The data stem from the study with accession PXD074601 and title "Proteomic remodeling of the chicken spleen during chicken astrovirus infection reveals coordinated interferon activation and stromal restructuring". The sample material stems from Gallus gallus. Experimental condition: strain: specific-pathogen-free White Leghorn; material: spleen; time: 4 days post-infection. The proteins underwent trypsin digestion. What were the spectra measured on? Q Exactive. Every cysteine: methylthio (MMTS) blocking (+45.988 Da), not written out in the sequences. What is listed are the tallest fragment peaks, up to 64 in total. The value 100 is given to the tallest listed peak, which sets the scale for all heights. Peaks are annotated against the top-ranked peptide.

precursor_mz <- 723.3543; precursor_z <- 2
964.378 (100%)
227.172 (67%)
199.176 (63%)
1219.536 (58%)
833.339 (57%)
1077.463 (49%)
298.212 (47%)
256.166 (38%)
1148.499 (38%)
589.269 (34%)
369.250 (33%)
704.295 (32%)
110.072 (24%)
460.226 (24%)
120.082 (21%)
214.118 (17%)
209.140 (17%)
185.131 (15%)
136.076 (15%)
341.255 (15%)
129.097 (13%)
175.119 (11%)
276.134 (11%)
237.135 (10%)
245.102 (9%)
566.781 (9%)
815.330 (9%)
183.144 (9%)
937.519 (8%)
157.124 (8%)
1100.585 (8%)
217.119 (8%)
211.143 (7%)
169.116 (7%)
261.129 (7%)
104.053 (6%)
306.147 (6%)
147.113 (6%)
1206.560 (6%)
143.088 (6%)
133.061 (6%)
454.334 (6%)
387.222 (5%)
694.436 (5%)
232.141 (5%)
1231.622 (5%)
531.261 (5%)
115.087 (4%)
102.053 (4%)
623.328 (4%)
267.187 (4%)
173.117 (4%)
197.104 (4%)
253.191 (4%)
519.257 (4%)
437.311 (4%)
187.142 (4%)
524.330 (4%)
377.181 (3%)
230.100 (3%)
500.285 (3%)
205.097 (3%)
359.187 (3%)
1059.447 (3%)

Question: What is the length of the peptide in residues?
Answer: 14 residues long.

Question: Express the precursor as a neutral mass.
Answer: Neutral mass: 1444.694 Da; formula: (m/z − 1.00728) × 2.

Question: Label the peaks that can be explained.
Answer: 964.378 is y9+ | 1219.536 is y12+ | 833.339 is y8+ | 1077.463 is y10+ | 298.212 is b3+ | 256.166 is internal-LAA | 1148.499 is y11+ | 589.269 is y6+ | 369.250 is b4+ | 704.295 is y7+ | 460.226 is y5+ | 341.255 is a4+ | 175.119 is y1+ | 815.330 is y8-H2O+ | 104.053 is Imm-M | 232.141 is y2+ | 1059.447 is y10-H2O+

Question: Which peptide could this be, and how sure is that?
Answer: LLAALMEDEGGNGR (secure)

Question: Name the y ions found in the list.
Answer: y1, y2, y5, y6, y7, y8, y9, y10, y11 and y12.

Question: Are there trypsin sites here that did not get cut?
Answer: No missed cleavages.

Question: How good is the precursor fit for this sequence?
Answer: Calculated m/z: 723.3563; error: -2.8 ppm.

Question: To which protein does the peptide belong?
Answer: Talin-1 (TLN1, P54939), residues 593 to 606.